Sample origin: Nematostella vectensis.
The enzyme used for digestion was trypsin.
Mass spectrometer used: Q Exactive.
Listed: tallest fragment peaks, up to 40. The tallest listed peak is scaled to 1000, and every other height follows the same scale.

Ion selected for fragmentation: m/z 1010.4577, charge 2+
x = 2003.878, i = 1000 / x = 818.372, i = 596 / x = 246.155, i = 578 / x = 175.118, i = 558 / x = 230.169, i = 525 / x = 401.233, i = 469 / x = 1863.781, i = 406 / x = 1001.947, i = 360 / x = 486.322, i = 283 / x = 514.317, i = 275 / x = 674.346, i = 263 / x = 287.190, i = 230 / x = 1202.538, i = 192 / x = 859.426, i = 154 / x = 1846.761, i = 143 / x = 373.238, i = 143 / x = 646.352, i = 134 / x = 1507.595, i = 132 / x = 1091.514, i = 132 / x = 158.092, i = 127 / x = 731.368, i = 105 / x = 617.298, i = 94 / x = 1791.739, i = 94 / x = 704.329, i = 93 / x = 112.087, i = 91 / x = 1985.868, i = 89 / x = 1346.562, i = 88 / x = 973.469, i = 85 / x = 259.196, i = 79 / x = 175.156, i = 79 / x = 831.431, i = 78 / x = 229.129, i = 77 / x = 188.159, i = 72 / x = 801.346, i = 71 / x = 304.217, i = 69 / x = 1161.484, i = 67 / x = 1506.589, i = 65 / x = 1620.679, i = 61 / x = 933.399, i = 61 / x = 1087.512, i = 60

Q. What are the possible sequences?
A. [+229.1629]-GNLC[+57.0215]GQNNDNSAGNEAR, probability 99%

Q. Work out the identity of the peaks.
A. 175.118 -> y1; 246.155 -> y2; 617.298 -> y6; 704.329 -> y7; 818.372 -> y8; 933.399 -> y9; 1161.484 -> y11; 1346.562 -> y13; 1506.589 -> y14; 287.190 -> b1; 401.233 -> b2; 514.317 -> b3; 674.346 -> b4; 731.368 -> b5; 859.426 -> b6; 973.469 -> b7; 1087.512 -> b8; 1202.538 -> b9; 158.092 -> y1-NH3; 229.129 -> y2-NH3; 801.346 -> y8-NH3; 259.196 -> a1; 373.238 -> a2; 486.322 -> a3; 646.352 -> a4; 831.431 -> a6; 1001.947 -> prec-NH3^2; 112.087 -> Imm-R-NH3; 230.169 -> whole tag

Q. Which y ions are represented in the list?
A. y1, y2, y6, y7, y8, y9, y11, y13 and y14.

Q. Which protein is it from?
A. Fibrinogen C-terminal domain-containing protein (NEMVEDRAFT_v1g248548, A7T1U4), residues 327 to 343.

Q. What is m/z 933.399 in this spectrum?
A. What appears at m/z 933.399 is y9, namely the last 9 residues (DNSAGNEAR), charge 1+.